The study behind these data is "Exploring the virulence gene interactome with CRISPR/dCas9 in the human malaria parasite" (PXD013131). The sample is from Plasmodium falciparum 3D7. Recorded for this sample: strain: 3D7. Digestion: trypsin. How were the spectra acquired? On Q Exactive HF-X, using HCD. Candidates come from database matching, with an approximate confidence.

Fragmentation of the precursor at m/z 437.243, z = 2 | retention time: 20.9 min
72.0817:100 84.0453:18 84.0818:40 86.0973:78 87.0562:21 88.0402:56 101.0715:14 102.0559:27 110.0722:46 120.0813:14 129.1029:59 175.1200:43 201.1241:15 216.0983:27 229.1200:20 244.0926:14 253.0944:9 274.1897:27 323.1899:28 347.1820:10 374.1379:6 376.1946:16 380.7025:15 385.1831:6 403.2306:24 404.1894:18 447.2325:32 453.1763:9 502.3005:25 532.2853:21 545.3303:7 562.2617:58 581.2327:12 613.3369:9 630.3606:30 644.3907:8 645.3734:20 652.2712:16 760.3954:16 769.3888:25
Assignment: IDLKNDR (0.98)
Modifications: none
Calculated monoisotopic mass: 872.4716 Da
Explained intensity: 38%
Source protein: Ras-related protein Rab-1B (PF3D7_0512600, A0A5K1K8H7)
Species: Plasmodium falciparum
Observed mass: 872.471 Da
Order taken from the database: N5-D6
Identified fragments: imm. K-NH3 84.08, imm. L/I 86.10, imm. N 87.06, imm. D 88.04, y1 175.12, a2 201.12, b2 229.12, y5 2+ 323.19, y6 2+ 380.70, y3 404.19, y4 532.29, y5 645.37, y6 760.40